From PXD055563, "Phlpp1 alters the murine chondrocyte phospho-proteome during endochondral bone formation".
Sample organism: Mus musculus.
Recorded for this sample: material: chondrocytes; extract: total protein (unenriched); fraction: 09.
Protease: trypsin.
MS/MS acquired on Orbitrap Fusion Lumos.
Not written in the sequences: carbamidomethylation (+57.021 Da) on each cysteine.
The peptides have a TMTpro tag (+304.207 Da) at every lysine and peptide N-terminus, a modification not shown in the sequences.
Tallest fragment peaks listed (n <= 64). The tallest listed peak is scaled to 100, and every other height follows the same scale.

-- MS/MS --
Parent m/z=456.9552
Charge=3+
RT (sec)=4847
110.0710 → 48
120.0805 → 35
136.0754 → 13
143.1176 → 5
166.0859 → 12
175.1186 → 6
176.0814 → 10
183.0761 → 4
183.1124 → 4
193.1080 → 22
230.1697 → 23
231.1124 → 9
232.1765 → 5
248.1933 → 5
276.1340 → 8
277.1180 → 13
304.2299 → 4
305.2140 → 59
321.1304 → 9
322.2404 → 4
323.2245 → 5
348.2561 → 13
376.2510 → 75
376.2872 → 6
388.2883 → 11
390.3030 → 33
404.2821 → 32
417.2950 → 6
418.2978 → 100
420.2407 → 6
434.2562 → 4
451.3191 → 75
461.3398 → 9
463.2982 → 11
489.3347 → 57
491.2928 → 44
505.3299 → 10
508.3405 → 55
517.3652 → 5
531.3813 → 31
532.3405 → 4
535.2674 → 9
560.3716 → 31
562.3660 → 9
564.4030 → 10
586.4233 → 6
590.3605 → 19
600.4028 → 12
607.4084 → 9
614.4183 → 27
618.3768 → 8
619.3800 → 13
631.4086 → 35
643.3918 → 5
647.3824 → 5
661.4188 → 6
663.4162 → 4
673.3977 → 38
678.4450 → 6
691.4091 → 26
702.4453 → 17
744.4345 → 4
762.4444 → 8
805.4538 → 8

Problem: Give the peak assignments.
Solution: whole tag at 305.2140 | y1 at 451.3191 | a1 at 463.2982 | b1 at 491.2928 | y2 at 508.3405 | a2 at 562.3660 | b2 at 590.3605 | y3 at 607.4084 | y4-NH3 at 661.4188 | a3 at 663.4162 | b3-H2O at 673.3977 | y4 at 678.4450 | b3 at 691.4091 | b4-H2O at 744.4345 | b4 at 762.4444

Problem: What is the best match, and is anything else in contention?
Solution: WVTAVGK (prob. 99%)

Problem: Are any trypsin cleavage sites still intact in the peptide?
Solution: Zero missed sites.

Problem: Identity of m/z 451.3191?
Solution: What appears at m/z 451.3191 is y1, namely the last residue (K), charge 1+.

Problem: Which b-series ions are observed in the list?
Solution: b1, b2, b3 and b4.